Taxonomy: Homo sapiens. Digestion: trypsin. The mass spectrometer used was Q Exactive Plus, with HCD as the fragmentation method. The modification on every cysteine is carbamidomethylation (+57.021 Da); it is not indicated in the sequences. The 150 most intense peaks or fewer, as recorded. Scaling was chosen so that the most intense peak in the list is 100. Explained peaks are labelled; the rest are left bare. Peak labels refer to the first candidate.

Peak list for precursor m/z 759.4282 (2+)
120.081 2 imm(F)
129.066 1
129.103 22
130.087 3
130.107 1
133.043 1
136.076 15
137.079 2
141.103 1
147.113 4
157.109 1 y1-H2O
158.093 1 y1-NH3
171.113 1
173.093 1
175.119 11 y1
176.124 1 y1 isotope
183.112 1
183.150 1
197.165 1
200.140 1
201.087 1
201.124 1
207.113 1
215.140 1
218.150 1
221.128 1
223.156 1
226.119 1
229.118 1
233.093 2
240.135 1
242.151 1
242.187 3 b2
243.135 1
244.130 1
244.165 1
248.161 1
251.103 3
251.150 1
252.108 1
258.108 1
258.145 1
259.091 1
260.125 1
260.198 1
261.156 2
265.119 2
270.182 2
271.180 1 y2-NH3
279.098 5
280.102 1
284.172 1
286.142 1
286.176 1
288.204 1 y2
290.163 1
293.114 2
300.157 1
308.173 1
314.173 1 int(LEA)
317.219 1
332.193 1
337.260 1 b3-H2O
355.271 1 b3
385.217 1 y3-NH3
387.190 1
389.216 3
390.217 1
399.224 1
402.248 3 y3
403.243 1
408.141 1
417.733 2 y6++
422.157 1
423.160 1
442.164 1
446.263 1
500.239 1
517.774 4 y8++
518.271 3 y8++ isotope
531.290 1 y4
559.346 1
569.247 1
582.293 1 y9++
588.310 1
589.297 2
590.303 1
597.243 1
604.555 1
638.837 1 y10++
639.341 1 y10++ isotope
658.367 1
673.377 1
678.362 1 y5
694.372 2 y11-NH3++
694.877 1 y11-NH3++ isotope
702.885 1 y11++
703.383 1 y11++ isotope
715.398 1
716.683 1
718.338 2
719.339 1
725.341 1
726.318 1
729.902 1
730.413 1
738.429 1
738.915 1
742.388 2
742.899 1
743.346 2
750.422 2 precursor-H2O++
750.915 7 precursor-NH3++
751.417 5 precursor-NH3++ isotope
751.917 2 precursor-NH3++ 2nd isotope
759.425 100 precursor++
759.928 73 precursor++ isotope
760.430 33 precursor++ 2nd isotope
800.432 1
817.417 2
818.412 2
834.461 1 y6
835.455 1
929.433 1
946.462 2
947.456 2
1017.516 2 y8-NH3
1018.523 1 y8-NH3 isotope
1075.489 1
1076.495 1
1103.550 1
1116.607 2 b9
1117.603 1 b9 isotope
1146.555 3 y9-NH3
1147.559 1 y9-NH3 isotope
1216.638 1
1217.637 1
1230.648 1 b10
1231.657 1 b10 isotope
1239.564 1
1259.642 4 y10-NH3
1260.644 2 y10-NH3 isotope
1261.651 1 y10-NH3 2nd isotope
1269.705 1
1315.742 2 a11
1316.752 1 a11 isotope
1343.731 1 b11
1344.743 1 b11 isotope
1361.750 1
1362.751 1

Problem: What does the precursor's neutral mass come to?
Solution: It comes to 1516.842 Da, via (m/z − 1.00728) × 2.

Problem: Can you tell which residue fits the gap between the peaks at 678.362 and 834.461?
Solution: For a gap of 156.099, the match is arginine (R), with residue mass 156.101.

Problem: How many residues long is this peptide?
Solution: The peptide has 12 residues.

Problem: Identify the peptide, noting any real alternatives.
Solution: IKLEAERFENLR
Certainty: 99%
Further peaks fit a co-eluting peptide: YDYEEVEAEGANK/2 at m/z 758.83, with y1 147.113, y2 261.156, b2 279.098, y3 332.193, y4 389.216, b3 442.164, y6 589.297, y7 718.338, y10 1075.489